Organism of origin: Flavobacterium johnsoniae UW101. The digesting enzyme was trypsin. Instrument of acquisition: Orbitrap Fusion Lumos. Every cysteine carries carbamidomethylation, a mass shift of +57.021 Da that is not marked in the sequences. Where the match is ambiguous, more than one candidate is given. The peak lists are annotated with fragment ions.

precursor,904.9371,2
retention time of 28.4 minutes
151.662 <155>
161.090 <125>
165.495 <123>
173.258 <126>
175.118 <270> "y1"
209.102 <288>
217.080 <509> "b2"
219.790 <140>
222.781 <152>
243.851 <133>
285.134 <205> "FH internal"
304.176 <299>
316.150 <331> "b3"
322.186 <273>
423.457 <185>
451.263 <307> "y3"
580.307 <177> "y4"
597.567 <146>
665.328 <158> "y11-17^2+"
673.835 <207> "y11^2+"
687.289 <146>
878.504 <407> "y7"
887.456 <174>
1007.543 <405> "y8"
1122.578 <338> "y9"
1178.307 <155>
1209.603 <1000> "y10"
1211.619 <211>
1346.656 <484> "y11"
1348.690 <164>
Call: SEVFHSDEGLKEYIR (0.99)
Mods: none
Elemental formula: C80H121N21O27
Theoretical neutral mass: 1807.8741 Da
Mass error: -8.0 ppm
Intensity explained: 62%
Bond coverage: 10 of 14
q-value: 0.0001
Protein match: DNA gyrase subunit B (gyrB, A5FHP2)
Position in protein: 223-237
Organism: Flavobacterium johnsoniae
Observed mass: 1807.860 Da
Order not fixed by the main ion series: S1-E2, G9-K11, Y13-I14